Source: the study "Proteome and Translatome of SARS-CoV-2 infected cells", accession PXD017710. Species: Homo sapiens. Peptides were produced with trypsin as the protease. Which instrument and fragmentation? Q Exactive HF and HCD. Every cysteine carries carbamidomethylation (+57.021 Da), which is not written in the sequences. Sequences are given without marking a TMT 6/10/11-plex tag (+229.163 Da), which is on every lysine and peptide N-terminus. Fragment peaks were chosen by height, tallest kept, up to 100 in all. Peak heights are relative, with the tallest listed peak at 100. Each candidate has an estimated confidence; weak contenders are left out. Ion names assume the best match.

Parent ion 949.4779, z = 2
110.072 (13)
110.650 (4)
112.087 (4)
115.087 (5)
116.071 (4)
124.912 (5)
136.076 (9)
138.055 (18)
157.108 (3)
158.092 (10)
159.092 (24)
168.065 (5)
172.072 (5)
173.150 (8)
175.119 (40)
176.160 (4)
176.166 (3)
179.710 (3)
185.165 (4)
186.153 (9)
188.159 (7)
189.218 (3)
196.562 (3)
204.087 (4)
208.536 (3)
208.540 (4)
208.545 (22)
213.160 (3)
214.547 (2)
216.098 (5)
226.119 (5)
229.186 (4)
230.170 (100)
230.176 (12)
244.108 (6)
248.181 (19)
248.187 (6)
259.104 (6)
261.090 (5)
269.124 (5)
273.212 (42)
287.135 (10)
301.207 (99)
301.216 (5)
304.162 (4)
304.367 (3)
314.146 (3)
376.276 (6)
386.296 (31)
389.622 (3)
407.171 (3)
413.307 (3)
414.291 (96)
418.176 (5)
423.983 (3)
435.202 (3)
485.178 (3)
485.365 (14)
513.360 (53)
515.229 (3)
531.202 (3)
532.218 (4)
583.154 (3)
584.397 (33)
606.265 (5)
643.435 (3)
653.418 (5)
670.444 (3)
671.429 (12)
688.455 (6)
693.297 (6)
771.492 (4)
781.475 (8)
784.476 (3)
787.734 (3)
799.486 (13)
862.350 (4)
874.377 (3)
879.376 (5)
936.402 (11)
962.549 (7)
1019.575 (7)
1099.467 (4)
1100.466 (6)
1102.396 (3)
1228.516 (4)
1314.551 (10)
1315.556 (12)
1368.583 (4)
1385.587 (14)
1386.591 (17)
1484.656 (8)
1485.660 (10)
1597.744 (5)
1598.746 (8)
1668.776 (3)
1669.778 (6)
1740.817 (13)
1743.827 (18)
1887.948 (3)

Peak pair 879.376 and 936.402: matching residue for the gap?
The gap amounts to 57.026; the matching residue is glycine (G) at residue mass 57.021.

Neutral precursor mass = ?
Mass (neutral) 1896.941 Da, computed as (m/z − 1.00728) × 2.

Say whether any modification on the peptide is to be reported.
No modification to report.

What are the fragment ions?
immonium R-NH3 (112.087); immonium Y (136.076); y1-H2O (157.108); y1-NH3 (158.092); immonium W (159.092); internal GN (172.072); y1 (175.119); internal LV-CO (185.165); internal LV (213.160); internal SQ (216.098); whole tag (230.170); internal GW (244.108); internal SGN (259.104); internal ME (261.090); a1 (273.212); y2-NH3 (287.135); b1 (301.207); y2 (304.162); a2 (386.296); internal YGW (407.171); b2 (414.291); y3-NH3 (418.176); y3 (435.202); a3 (485.365); b3 (513.360); y4-NH3 (532.218); b4 (584.397); y5 (606.265); a5 (643.435); b5-H2O (653.418); b5 (671.429); y6 (693.297); a6 (771.492); b6-H2O (781.475); b6 (799.486); y7-NH3 (862.350); y7 (879.376); y8 (936.402); b7 (962.549); b8 (1019.575); y9 (1099.467); y11 (1314.551); y11 iso1 (1315.556); y12 (1385.587); y12 iso1 (1386.591); y13 (1484.656); y13 iso1 (1485.660); y14 (1597.744); y14 iso1 (1598.746)

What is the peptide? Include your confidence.
* ALVASQYGWSGNMER: very high